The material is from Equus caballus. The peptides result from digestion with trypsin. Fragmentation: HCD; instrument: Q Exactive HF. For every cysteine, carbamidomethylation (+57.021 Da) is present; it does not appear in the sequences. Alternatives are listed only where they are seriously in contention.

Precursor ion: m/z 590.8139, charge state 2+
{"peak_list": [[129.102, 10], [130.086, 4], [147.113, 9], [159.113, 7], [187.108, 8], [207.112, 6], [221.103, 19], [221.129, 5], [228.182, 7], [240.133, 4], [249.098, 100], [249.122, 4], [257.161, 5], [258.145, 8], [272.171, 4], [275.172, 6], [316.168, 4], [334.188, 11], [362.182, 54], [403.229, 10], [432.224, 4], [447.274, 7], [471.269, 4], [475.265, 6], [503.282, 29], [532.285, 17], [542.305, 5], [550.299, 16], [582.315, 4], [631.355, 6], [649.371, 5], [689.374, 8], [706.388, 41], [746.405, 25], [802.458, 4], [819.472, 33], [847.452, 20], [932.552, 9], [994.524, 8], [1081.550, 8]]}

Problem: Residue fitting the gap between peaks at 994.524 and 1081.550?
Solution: The distance between the peaks is 87.026, which fits the residue mass of serine (S), 87.032.

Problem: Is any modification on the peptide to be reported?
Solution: No, there is none to report.

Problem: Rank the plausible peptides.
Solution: VSFTGSVPTGTK (confidence 99%)

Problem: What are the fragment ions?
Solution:
147.113 y1+
503.282 y5+
746.405 y8+
847.452 y9+
994.524 y10+
1081.550 y11+
187.108 b2+
129.102 y1-H2O+
130.086 y1-NH3+
316.168 b3-H2O+
159.113 a2+